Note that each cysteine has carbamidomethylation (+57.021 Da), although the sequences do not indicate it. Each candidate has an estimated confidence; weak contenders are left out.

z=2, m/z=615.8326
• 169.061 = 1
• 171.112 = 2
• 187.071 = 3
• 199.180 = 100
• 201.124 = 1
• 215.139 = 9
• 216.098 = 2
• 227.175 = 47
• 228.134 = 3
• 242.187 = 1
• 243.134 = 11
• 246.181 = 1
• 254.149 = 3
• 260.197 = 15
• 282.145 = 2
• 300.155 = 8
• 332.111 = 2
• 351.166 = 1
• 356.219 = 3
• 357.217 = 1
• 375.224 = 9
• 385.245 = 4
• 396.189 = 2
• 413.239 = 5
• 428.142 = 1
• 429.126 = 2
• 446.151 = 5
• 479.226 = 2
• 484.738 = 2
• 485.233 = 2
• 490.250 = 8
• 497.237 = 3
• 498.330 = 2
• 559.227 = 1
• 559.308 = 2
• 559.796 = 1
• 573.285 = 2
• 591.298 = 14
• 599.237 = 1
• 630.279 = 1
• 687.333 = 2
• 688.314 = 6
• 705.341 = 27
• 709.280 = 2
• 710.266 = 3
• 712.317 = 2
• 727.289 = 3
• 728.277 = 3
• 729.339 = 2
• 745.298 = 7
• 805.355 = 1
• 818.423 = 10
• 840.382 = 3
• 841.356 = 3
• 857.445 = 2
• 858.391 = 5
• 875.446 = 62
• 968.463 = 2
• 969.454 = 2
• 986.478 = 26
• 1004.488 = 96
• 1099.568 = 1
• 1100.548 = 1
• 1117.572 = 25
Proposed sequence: ILEGLNTDDLK
Probability correct: 0.99
Formula: C53H91N13O20 | Precursor error: +0.3 ppm | Explained intensity: 88% | From protein: Phosphoenolpyruvate synthase (ppsA, O67899) | Protein positions: 72-82 | Organism: Aquifex aeolicus | Observed mass: 1229.651 Da | Order not fixed by the main ion series: L10-K11
Fragment matches:
169.061	int EG-H2O
171.112	int GL
187.071	int EG
199.180	a2
215.139	int LE-CO
216.098	int NT
227.175	b2
228.134	int LN
242.187	y2-H2O
243.134	int LE
260.197	y2
282.145	int LEG-H2O
300.155	int LEG
332.111	int TDD
356.219	b3
357.217	y3-H2O
375.224	y3
385.245	a4
413.239	b4
446.151	int NTDD
490.250	y4
573.285	y5-H2O
591.298	y5
687.333	y6-H2O
688.314	y6-NH3
705.341	y6
818.423	y7
875.446	y8
986.478	y9-H2O
1004.488	y9
1099.568	y10-H2O
1100.548	y10-NH3
1117.572	y10

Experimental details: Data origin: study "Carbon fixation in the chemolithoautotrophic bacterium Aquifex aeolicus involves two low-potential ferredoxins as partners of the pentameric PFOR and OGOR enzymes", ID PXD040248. The sample is from Aquifex aeolicus. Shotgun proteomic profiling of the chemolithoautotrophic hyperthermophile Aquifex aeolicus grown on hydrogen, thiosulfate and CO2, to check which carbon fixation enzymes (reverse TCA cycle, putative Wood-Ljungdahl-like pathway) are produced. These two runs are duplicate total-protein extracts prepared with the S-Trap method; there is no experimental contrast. Sample conditions: strain: VF5; material: cells; medium: SME mineral medium with thiosulfate under H2/CO2; time: late exponential phase; extract: total protein extract (5% SDS), S-Trap digestion. Proteolysis was carried out with trypsin. For these measurements the instrument was Q Exactive and fragmentation was done by HCD.